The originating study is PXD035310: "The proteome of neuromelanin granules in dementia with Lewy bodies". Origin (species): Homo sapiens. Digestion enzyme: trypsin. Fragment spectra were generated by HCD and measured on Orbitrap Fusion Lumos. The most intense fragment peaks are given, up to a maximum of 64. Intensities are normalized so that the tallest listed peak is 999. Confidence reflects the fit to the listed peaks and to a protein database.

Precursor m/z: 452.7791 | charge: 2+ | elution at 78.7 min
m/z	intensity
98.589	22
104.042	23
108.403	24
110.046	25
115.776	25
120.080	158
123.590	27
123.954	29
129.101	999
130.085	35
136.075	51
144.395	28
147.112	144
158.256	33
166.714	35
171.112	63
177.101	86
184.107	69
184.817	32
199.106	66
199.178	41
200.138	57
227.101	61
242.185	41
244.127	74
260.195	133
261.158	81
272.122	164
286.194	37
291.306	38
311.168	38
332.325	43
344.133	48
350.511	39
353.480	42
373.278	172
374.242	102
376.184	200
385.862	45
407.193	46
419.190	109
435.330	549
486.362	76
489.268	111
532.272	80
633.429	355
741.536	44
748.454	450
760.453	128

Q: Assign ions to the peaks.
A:
* 147.112 = y1
* 260.195 = y2
* 373.278 = y3
* 486.362 = y4
* 633.429 = y5
* 748.454 = y6
* 272.122 = b2
* 419.190 = b3
* 532.272 = b4
* 130.085 = y1-NH3
* 242.185 = y2-H2O
* 129.101 = a1
* 244.127 = a2
* 261.158 = internal-FI
* 374.242 = internal-FIL
* 376.184 = internal-DFI
* 489.268 = internal-DFIL
* 120.080 = imm F

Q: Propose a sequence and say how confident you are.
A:
  (cam)-VDFILLK [high, 85%]
  something else [very low, 15%]

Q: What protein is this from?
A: Tenascin-R (TNR, Q92752), residues 531 to 537.

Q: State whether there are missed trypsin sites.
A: Zero missed sites.

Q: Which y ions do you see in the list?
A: y1, y2, y3, y4, y5 and y6.